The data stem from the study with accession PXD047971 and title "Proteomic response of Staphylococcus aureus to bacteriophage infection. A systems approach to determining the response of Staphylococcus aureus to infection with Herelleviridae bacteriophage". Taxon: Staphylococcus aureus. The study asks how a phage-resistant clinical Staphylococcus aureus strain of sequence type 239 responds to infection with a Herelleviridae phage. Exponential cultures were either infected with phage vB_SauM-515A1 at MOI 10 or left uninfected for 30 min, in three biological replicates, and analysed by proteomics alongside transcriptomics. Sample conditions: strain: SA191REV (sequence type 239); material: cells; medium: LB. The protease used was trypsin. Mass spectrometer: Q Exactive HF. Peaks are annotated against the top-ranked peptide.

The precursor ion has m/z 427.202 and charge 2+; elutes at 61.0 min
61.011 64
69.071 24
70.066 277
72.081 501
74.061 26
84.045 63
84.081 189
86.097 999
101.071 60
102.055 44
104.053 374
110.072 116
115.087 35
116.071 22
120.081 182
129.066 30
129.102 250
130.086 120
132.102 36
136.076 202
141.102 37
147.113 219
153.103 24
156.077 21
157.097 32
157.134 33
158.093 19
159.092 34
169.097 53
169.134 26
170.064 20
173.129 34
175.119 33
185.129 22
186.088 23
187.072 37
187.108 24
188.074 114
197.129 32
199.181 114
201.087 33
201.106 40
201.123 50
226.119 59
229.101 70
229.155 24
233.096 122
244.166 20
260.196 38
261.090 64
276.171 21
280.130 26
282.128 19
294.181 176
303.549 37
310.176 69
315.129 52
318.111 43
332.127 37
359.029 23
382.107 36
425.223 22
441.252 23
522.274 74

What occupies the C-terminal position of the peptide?
Lysine, symbol K.

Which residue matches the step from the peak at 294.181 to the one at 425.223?
The gap comes to 131.042. The residue that fits is methionine (M), residue mass 131.040.

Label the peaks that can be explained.
70.066	imm. P
84.045	imm. E-H2O
84.081	imm. K-NH3
102.055	imm. E
104.053	imm. M
120.081	imm. F
129.102	y1-H2O
130.086	y1-NH3
147.113	y1
233.096	a2
261.090	b2
276.171	y2-H2O
294.181	y2
332.127	b3
425.223	y3
522.274	y4

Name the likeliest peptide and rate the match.
MEAPMFK
Match probability: 0.99

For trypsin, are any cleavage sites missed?
None were missed.